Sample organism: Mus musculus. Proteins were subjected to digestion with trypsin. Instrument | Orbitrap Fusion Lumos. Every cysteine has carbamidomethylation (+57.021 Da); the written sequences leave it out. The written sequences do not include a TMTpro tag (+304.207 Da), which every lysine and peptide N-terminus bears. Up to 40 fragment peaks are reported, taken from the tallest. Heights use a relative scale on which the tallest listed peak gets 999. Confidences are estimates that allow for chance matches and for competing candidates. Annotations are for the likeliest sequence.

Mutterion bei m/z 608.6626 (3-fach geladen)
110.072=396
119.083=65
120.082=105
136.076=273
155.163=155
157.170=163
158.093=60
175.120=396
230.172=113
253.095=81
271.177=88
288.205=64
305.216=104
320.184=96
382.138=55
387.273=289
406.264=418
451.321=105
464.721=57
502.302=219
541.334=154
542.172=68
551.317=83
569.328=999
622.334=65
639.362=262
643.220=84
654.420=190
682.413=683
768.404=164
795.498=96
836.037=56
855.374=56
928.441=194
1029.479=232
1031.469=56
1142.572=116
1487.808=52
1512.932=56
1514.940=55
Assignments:
175.12: y_1
288.21: y_2
387.27: y_3
502.30: y_4
639.36: y_5
320.18: y_5++
768.40: y_6
928.44: y_7
464.72: y_7++
1029.48: y_8
1142.57: y_9
406.26: b_1
569.33: b_2
682.41: b_3
795.50: b_4
158.09: y_1-NH3
271.18: y_2-NH3
622.33: y_5-NH3
551.32: b_2-H2O
541.33: a_2
654.42: a_3
253.10: internal-HD
382.14: internal-EHD
542.17: internal-CEHD
110.07: immonium H
136.08: immonium Y
305.22: tag ion
Match: TYILTCEHDVLR, 99%
PTMs: only the fixed ones
Precursor error: +4.8 ppm
Bond coverage: 11 of 11
From protein: Neutral cholesterol ester hydrolase 1 (Nceh1, Q8BLF1)
Location: 340-351
Taxon: Mus musculus